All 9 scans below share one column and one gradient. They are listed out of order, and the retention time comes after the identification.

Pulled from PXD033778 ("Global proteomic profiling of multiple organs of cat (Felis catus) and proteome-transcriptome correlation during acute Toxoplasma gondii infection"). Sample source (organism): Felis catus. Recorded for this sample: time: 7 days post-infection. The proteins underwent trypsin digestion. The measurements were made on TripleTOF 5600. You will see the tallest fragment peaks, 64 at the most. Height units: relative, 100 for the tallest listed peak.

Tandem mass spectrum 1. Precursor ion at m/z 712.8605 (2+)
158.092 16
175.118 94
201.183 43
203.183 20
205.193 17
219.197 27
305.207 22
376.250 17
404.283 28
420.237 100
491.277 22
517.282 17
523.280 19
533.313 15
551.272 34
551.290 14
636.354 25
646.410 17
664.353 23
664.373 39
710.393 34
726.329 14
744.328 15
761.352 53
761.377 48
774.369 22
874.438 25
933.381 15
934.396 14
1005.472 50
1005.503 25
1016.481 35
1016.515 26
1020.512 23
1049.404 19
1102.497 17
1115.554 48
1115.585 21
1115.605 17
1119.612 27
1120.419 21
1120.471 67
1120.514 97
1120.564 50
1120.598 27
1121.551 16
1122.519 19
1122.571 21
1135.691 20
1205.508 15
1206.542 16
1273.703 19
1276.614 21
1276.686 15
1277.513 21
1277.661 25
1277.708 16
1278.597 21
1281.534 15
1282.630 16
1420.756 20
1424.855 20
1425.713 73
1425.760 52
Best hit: (+304.21)-DMIPTEMQR - firm
Assigned peaks:
158.092 16 y_1-NH3
175.118 94 y_1
201.183 43 unassigned
203.183 20 unassigned
205.193 17 unassigned
219.197 27 unassigned
305.207 22 unassigned
376.250 17 unassigned
404.283 28 unassigned
420.237 100 b_1
491.277 22 unassigned
517.282 17 unassigned
523.280 19 a_2
533.313 15 unassigned
551.272 34 b_2
551.290 14 unassigned
636.354 25 a_3
646.410 17 unassigned
664.353 23 unassigned
664.373 39 b_3
710.393 34 unassigned
726.329 14 unassigned
744.328 15 y_6-NH3
761.352 53 y_6
761.377 48 unassigned
774.369 22 unassigned
874.438 25 y_7
933.381 15 unassigned
934.396 14 unassigned
1005.472 50 y_8
1005.503 25 unassigned
1016.481 35 unassigned
1016.515 26 unassigned
1020.512 23 unassigned
1049.404 19 unassigned
1102.497 17 unassigned
1115.554 48 unassigned
1115.585 21 unassigned
1115.605 17 unassigned
1119.612 27 unassigned
1120.419 21 unassigned
1120.471 67 unassigned
1120.514 97 unassigned
1120.564 50 unassigned
1120.598 27 unassigned
1121.551 16 unassigned
1122.519 19 b_7
1122.571 21 unassigned
1135.691 20 unassigned
1205.508 15 unassigned
1206.542 16 unassigned
1273.703 19 unassigned
1276.614 21 unassigned
1276.686 15 unassigned
1277.513 21 unassigned
1277.661 25 unassigned
1277.708 16 unassigned
1278.597 21 unassigned
1281.534 15 unassigned
1282.630 16 unassigned
1420.756 20 unassigned
1424.855 20 unassigned
1425.713 73 unassigned
1425.760 52 unassigned
Eluted at 26.9 min

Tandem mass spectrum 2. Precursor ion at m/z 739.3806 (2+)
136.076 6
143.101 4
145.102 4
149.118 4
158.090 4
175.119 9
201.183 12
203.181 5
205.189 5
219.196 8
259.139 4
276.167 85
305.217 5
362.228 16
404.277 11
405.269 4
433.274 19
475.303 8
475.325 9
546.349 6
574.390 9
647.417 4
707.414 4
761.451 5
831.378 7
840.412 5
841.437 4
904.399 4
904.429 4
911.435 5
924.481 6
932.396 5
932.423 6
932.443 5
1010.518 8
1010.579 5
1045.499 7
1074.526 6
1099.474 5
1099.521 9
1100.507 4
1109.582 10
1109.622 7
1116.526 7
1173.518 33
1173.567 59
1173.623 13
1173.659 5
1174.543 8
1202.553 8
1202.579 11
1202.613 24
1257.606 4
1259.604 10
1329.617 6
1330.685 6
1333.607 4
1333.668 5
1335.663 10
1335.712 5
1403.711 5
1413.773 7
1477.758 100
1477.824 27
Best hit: (+304.21)-GALTGGYYDTR - firm
Assigned peaks:
136.076 6 Y immonium
143.101 4 unassigned
145.102 4 unassigned
149.118 4 unassigned
158.090 4 y_1-NH3
175.119 9 y_1
201.183 12 unassigned
203.181 5 unassigned
205.189 5 unassigned
219.196 8 unassigned
259.139 4 y_2-NH3
276.167 85 y_2
305.217 5 unassigned
362.228 16 b_1
404.277 11 unassigned
405.269 4 a_2
433.274 19 b_2
475.303 8 unassigned
475.325 9 unassigned
546.349 6 b_3
574.390 9 unassigned
647.417 4 unassigned
707.414 4 unassigned
761.451 5 b_6
831.378 7 y_7
840.412 5 unassigned
841.437 4 unassigned
904.399 4 unassigned
904.429 4 unassigned
911.435 5 unassigned
924.481 6 unassigned
932.396 5 unassigned
932.423 6 y_8
932.443 5 unassigned
1010.518 8 unassigned
1010.579 5 unassigned
1045.499 7 y_9
1074.526 6 unassigned
1099.474 5 unassigned
1099.521 9 y_10-NH3
1100.507 4 unassigned
1109.582 10 unassigned
1109.622 7 unassigned
1116.526 7 y_10
1173.518 33 unassigned
1173.567 59 unassigned
1173.623 13 unassigned
1173.659 5 unassigned
1174.543 8 unassigned
1202.553 8 unassigned
1202.579 11 unassigned
1202.613 24 b_9
1257.606 4 unassigned
1259.604 10 unassigned
1329.617 6 unassigned
1330.685 6 unassigned
1333.607 4 unassigned
1333.668 5 unassigned
1335.663 10 unassigned
1335.712 5 unassigned
1403.711 5 unassigned
1413.773 7 unassigned
1477.758 100 parent
1477.824 27 unassigned
Eluted at 24.9 min

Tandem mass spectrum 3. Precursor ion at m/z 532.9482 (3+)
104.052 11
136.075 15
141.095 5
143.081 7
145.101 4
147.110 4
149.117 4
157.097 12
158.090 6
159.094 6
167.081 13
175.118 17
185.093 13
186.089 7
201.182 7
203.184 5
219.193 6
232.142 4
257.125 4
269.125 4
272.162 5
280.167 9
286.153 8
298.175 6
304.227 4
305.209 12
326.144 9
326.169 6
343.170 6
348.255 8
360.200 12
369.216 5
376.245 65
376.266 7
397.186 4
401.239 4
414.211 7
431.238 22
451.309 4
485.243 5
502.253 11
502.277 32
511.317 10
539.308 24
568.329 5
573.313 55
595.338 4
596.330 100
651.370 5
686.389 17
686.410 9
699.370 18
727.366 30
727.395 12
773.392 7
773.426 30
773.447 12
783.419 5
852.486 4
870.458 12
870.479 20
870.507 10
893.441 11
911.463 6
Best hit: (+304.21)-AYGMPSLAAAGQR - firm
Assigned peaks:
104.052 11 M immonium
136.075 15 Y immonium
141.095 5 unassigned
143.081 7 AA internal
145.101 4 unassigned
147.110 4 unassigned
149.117 4 unassigned
157.097 12 PS-CO internal
158.090 6 y_1-NH3
159.094 6 unassigned
167.081 13 PS-H2O internal
175.118 17 y_1
185.093 13 PS internal
186.089 7 GQ internal
201.182 7 unassigned
203.184 5 unassigned
219.193 6 unassigned
232.142 4 unassigned
257.125 4 AGQ internal
269.125 4 unassigned
272.162 5 SLA internal
280.167 9 PSL-H2O internal
286.153 8 y_2-NH3
298.175 6 PSL internal
304.227 4 unassigned
305.209 12 unassigned
326.144 9 unassigned
326.169 6 unassigned
343.170 6 y_3-NH3
348.255 8 a_1
360.200 12 y_3
369.216 5 PSLA internal
376.245 65 b_1
376.266 7 unassigned
397.186 4 unassigned
401.239 4 unassigned
414.211 7 y_4-NH3
431.238 22 y_4
451.309 4 unassigned
485.243 5 y_5-NH3
502.253 11 unassigned
502.277 32 y_5
511.317 10 a_2
539.308 24 b_2
568.329 5 a_3
573.313 55 y_6
595.338 4 unassigned
596.330 100 b_3
651.370 5 unassigned
686.389 17 y_7
686.410 9 unassigned
699.370 18 unassigned
727.366 30 b_4
727.395 12 unassigned
773.392 7 unassigned
773.426 30 y_8
773.447 12 unassigned
783.419 5 unassigned
852.486 4 unassigned
870.458 12 unassigned
870.479 20 y_9
870.507 10 unassigned
893.441 11 b_6-H2O
911.463 6 b_6
Eluted at 29.6 min

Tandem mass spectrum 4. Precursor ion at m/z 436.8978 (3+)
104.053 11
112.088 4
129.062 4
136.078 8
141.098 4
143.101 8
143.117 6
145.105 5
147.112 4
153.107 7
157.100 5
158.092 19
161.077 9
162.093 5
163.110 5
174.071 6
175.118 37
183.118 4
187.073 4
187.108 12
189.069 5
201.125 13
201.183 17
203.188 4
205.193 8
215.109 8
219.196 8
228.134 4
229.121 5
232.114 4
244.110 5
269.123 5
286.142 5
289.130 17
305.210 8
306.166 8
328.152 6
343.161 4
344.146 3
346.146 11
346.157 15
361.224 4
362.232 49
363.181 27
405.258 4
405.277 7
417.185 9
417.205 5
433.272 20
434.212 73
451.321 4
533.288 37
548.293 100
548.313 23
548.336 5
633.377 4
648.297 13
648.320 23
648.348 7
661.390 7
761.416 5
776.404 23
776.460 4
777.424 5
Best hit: (+304.21)-GADLDVAGMR - firm
Assigned peaks:
104.053 11 M immonium
112.088 4 R-NH3 immonium
129.062 4 unassigned
136.078 8 unassigned
141.098 4 unassigned
143.101 8 unassigned
143.117 6 unassigned
145.105 5 unassigned
147.112 4 unassigned
153.107 7 unassigned
157.100 5 unassigned
158.092 19 y_1-NH3
161.077 9 unassigned
162.093 5 unassigned
163.110 5 unassigned
174.071 6 unassigned
175.118 37 y_1
183.118 4 unassigned
187.073 4 AD internal
187.108 12 unassigned
189.069 5 GM internal
201.125 13 unassigned
201.183 17 unassigned
203.188 4 unassigned
205.193 8 unassigned
215.109 8 unassigned
219.196 8 unassigned
228.134 4 VAG internal
229.121 5 unassigned
232.114 4 unassigned
244.110 5 unassigned
269.123 5 unassigned
286.142 5 DVA internal
289.130 17 y_2-NH3
305.210 8 intact tag
306.166 8 unassigned
328.152 6 unassigned
343.161 4 DVAG internal
344.146 3 DLD internal
346.146 11 unassigned
346.157 15 y_3-NH3
361.224 4 unassigned
362.232 49 b_1
363.181 27 y_3
405.258 4 unassigned
405.277 7 a_2
417.185 9 y_4-NH3
417.205 5 unassigned
433.272 20 b_2
434.212 73 y_4
451.321 4 unassigned
533.288 37 y_5
548.293 100 b_3
548.313 23 unassigned
548.336 5 unassigned
633.377 4 unassigned
648.297 13 unassigned
648.320 23 y_6
648.348 7 unassigned
661.390 7 b_4
761.416 5 unassigned
776.404 23 b_5
776.460 4 unassigned
777.424 5 unassigned
Eluted at 26.2 min

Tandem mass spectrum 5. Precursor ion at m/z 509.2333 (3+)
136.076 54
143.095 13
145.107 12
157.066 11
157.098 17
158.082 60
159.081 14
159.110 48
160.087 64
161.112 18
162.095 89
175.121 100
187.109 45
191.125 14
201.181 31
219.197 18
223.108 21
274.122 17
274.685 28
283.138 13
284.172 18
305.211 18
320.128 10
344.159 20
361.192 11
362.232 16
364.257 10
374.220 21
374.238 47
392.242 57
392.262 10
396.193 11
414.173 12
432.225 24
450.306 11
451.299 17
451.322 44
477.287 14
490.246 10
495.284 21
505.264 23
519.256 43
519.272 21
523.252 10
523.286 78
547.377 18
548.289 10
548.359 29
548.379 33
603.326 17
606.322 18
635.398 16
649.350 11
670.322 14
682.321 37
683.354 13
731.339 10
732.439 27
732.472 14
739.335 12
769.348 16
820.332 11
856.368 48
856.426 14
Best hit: (+304.21)-SMM(+15.99)SSYSAADR - firm
Assigned peaks:
136.076 54 Y immonium
143.095 13 unassigned
145.107 12 unassigned
157.066 11 unassigned
157.098 17 unassigned
158.082 60 unassigned
159.081 14 unassigned
159.110 48 unassigned
160.087 64 unassigned
161.112 18 unassigned
162.095 89 unassigned
175.121 100 y_1
187.109 45 unassigned
191.125 14 unassigned
201.181 31 unassigned
219.197 18 unassigned
223.108 21 unassigned
274.122 17 unassigned
274.685 28 unassigned
283.138 13 unassigned
284.172 18 unassigned
305.211 18 intact tag
320.128 10 unassigned
344.159 20 y_3-NH3
361.192 11 unassigned
362.232 16 unassigned
364.257 10 a_1
374.220 21 unassigned
374.238 47 unassigned
392.242 57 b_1
392.262 10 unassigned
396.193 11 unassigned
414.173 12 unassigned
432.225 24 y_4
450.306 11 unassigned
451.299 17 unassigned
451.322 44 unassigned
477.287 14 unassigned
490.246 10 unassigned
495.284 21 a_2
505.264 23 unassigned
519.256 43 y_5
519.272 21 unassigned
523.252 10 unassigned
523.286 78 b_2
547.377 18 unassigned
548.289 10 unassigned
548.359 29 unassigned
548.379 33 unassigned
603.326 17 unassigned
606.322 18 b_3-CH4SO
635.398 16 unassigned
649.350 11 unassigned
670.322 14 b_3
682.321 37 y_6
683.354 13 unassigned
731.339 10 unassigned
732.439 27 unassigned
732.472 14 unassigned
739.335 12 b_4-H2O
769.348 16 y_7
820.332 11 unassigned
856.368 48 y_8
856.426 14 unassigned
Eluted at 17.3 min

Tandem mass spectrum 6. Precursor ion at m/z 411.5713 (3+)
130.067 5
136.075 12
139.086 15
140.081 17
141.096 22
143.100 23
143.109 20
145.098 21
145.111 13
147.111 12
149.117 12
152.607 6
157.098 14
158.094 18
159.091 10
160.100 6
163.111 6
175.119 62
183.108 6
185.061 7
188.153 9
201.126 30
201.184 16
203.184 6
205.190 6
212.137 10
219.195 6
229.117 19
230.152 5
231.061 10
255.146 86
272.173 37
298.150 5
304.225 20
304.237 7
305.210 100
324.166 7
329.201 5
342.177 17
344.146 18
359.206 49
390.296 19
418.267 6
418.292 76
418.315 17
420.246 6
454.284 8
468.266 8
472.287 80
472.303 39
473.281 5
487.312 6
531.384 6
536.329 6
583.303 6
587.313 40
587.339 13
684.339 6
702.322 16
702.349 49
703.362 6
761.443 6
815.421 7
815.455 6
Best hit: (+304.21)-ILDDLSPR - firm
Assigned peaks:
130.067 5 unassigned
136.075 12 unassigned
139.086 15 unassigned
140.081 17 unassigned
141.096 22 unassigned
143.100 23 unassigned
143.109 20 unassigned
145.098 21 unassigned
145.111 13 unassigned
147.111 12 unassigned
149.117 12 unassigned
152.607 6 unassigned
157.098 14 unassigned
158.094 18 y_1-NH3
159.091 10 unassigned
160.100 6 unassigned
163.111 6 unassigned
175.119 62 y_1
183.108 6 unassigned
185.061 7 unassigned
188.153 9 unassigned
201.126 30 LS internal
201.184 16 unassigned
203.184 6 unassigned
205.190 6 unassigned
212.137 10 unassigned
219.195 6 unassigned
229.117 19 LD internal
230.152 5 unassigned
231.061 10 DD internal
255.146 86 y_2-NH3
272.173 37 y_2
298.150 5 unassigned
304.225 20 unassigned
304.237 7 unassigned
305.210 100 unassigned
324.166 7 unassigned
329.201 5 unassigned
342.177 17 y_3-NH3
344.146 18 LDD internal
359.206 49 y_3
390.296 19 a_1
418.267 6 unassigned
418.292 76 b_1
418.315 17 unassigned
420.246 6 unassigned
454.284 8 y_4-H2O
468.266 8 unassigned
472.287 80 y_4
472.303 39 unassigned
473.281 5 unassigned
487.312 6 unassigned
531.384 6 b_2
536.329 6 unassigned
583.303 6 unassigned
587.313 40 y_5
587.339 13 unassigned
684.339 6 y_6-H2O
702.322 16 unassigned
702.349 49 y_6
703.362 6 unassigned
761.443 6 b_4
815.421 7 y_7
815.455 6 unassigned
Eluted at 36.5 min

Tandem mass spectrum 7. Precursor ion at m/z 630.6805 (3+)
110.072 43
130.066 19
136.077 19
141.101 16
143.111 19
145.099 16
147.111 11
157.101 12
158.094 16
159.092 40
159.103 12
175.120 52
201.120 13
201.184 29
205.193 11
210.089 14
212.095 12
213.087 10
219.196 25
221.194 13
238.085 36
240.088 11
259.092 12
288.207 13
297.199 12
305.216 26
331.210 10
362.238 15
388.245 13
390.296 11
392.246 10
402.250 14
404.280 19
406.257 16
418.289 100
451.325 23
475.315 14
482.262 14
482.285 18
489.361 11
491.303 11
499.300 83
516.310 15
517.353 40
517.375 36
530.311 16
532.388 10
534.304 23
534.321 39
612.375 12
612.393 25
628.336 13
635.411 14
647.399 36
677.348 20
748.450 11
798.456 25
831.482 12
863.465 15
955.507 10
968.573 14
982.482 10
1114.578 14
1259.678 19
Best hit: (+304.21)-TQLTDQTWLPAGVR - firm
Assigned peaks:
110.072 43 unassigned
130.066 19 unassigned
136.077 19 unassigned
141.101 16 unassigned
143.111 19 unassigned
145.099 16 unassigned
147.111 11 unassigned
157.101 12 unassigned
158.094 16 y_1-NH3
159.092 40 W immonium
159.103 12 unassigned
175.120 52 y_1
201.120 13 unassigned
201.184 29 unassigned
205.193 11 unassigned
210.089 14 unassigned
212.095 12 unassigned
213.087 10 unassigned
219.196 25 unassigned
221.194 13 unassigned
238.085 36 unassigned
240.088 11 unassigned
259.092 12 unassigned
288.207 13 unassigned
297.199 12 unassigned
305.216 26 unassigned
331.210 10 y_3
362.238 15 unassigned
388.245 13 unassigned
390.296 11 unassigned
392.246 10 unassigned
402.250 14 y_4
404.280 19 unassigned
406.257 16 b_1
418.289 100 unassigned
451.325 23 unassigned
475.315 14 unassigned
482.262 14 unassigned
482.285 18 unassigned
489.361 11 unassigned
491.303 11 unassigned
499.300 83 y_5
516.310 15 b_2-H2O
517.353 40 unassigned
517.375 36 unassigned
530.311 16 unassigned
532.388 10 unassigned
534.304 23 unassigned
534.321 39 b_2
612.375 12 y_6
612.393 25 unassigned
628.336 13 unassigned
635.411 14 unassigned
647.399 36 b_3
677.348 20 unassigned
748.450 11 b_4
798.456 25 y_7
831.482 12 unassigned
863.465 15 b_5
955.507 10 unassigned
968.573 14 unassigned
982.482 10 unassigned
1114.578 14 unassigned
1259.678 19 unassigned
Eluted at 36.8 min

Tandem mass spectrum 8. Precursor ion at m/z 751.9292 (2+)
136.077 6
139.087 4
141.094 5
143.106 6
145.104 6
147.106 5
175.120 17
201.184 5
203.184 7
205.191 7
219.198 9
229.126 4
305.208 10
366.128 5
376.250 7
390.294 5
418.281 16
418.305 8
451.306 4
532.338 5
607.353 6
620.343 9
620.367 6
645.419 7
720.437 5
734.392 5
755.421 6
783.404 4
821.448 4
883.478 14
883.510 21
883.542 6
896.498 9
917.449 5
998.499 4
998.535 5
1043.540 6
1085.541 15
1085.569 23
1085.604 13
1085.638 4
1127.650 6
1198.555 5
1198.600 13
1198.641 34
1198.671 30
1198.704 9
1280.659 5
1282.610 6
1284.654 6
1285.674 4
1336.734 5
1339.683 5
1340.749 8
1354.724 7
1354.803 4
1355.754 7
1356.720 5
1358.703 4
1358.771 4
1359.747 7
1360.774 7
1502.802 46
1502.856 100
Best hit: (+304.21)-LSDYLFTLAR - firm
Assigned peaks:
136.077 6 Y immonium
139.087 4 unassigned
141.094 5 unassigned
143.106 6 unassigned
145.104 6 unassigned
147.106 5 unassigned
175.120 17 y_1
201.184 5 unassigned
203.184 7 unassigned
205.191 7 unassigned
219.198 9 unassigned
229.126 4 y_2-NH3
305.208 10 unassigned
366.128 5 unassigned
376.250 7 unassigned
390.294 5 a_1
418.281 16 unassigned
418.305 8 b_1
451.306 4 unassigned
532.338 5 unassigned
607.353 6 y_5
620.343 9 unassigned
620.367 6 b_3
645.419 7 unassigned
720.437 5 y_6
734.392 5 unassigned
755.421 6 unassigned
783.404 4 b_4
821.448 4 unassigned
883.478 14 unassigned
883.510 21 y_7
883.542 6 unassigned
896.498 9 b_5
917.449 5 unassigned
998.499 4 unassigned
998.535 5 y_8
1043.540 6 unassigned
1085.541 15 unassigned
1085.569 23 y_9
1085.604 13 unassigned
1085.638 4 unassigned
1127.650 6 unassigned
1198.555 5 unassigned
1198.600 13 unassigned
1198.641 34 unassigned
1198.671 30 unassigned
1198.704 9 unassigned
1280.659 5 unassigned
1282.610 6 unassigned
1284.654 6 unassigned
1285.674 4 unassigned
1336.734 5 unassigned
1339.683 5 unassigned
1340.749 8 unassigned
1354.724 7 unassigned
1354.803 4 unassigned
1355.754 7 unassigned
1356.720 5 unassigned
1358.703 4 unassigned
1358.771 4 unassigned
1359.747 7 unassigned
1360.774 7 unassigned
1502.802 46 unassigned
1502.856 100 parent
Eluted at 49.4 min

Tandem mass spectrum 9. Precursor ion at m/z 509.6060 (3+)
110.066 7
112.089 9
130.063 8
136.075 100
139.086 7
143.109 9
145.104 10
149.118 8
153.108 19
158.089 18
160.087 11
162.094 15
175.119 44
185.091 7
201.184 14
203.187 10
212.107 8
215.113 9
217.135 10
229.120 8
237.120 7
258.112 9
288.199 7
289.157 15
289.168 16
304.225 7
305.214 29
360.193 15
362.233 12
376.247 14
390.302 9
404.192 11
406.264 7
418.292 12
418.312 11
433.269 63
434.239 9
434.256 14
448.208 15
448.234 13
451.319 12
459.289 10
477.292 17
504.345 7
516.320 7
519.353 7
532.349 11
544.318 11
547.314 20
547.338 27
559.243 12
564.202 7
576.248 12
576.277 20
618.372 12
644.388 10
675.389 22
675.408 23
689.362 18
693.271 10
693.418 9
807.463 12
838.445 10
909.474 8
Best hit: (+304.21)-IEAGYIQTGDR - firm
Assigned peaks:
110.066 7 unassigned
112.089 9 unassigned
130.063 8 unassigned
136.075 100 Y immonium
139.086 7 unassigned
143.109 9 unassigned
145.104 10 unassigned
149.118 8 unassigned
153.108 19 unassigned
158.089 18 y_1-NH3
160.087 11 unassigned
162.094 15 unassigned
175.119 44 y_1
185.091 7 unassigned
201.184 14 unassigned
203.187 10 unassigned
212.107 8 unassigned
215.113 9 unassigned
217.135 10 unassigned
229.120 8 unassigned
237.120 7 unassigned
258.112 9 unassigned
288.199 7 unassigned
289.157 15 unassigned
289.168 16 unassigned
304.225 7 unassigned
305.214 29 unassigned
360.193 15 unassigned
362.233 12 unassigned
376.247 14 unassigned
390.302 9 a_1
404.192 11 unassigned
406.264 7 unassigned
418.292 12 b_1
418.312 11 unassigned
433.269 63 unassigned
434.239 9 unassigned
434.256 14 unassigned
448.208 15 y_4
448.234 13 unassigned
451.319 12 unassigned
459.289 10 unassigned
477.292 17 unassigned
504.345 7 unassigned
516.320 7 unassigned
519.353 7 a_2
532.349 11 unassigned
544.318 11 unassigned
547.314 20 unassigned
547.338 27 b_2
559.243 12 y_5-NH3
564.202 7 unassigned
576.248 12 unassigned
576.277 20 y_5
618.372 12 b_3
644.388 10 unassigned
675.389 22 b_4
675.408 23 unassigned
689.362 18 y_6
693.271 10 unassigned
693.418 9 unassigned
807.463 12 unassigned
838.445 10 b_5
909.474 8 unassigned
Eluted at 26.3 min